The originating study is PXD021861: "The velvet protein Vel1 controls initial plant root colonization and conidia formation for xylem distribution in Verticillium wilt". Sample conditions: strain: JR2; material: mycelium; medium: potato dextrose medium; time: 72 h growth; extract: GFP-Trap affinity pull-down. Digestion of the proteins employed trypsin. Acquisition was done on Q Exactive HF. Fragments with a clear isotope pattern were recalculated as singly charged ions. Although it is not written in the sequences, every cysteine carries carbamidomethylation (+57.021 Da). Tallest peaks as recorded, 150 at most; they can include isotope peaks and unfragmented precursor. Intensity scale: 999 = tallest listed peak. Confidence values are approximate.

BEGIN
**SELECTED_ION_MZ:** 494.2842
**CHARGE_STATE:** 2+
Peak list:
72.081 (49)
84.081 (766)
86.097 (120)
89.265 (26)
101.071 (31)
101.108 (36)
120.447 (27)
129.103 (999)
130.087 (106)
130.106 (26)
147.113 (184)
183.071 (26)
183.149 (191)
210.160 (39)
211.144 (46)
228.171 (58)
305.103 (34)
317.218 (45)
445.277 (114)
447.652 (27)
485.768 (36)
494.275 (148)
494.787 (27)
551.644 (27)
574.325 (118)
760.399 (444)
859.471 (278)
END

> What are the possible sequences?
KVWEQGIK
Assignment confidence: 0.99

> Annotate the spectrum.
129.103 [y1-H2O+], 84.081 [immonium K-NH3], 760.399 [y6+], 859.471 [y7+], 147.113 [y1+], 86.097 [immonium L/I], 574.325 [y5+], 445.277 [y4+], 130.087 [y1-NH3+], 228.171 [b2+], 72.081 [immonium V], 211.144 [b2-NH3+], 317.218 [y3+], 210.160 [b2-H2O+], 485.768 [precursor-NH3++], 101.108 [a1+], 101.071 [immonium Q], 130.106 [y1-H2O+ isotope]

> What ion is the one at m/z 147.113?
The annotation at m/z 147.113 is y1+, which stands for the last residue (K), charge 1+.

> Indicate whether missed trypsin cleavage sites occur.
The chain stayed uncut after K1, which makes 1.

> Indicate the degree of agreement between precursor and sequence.
Taking 494.2847 as the calculated m/z, the error equals -1.1 ppm.

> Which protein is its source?
60S ribosomal protein L31 (BJF96_g4318, A0A2J8D9L9), residues 70 to 77.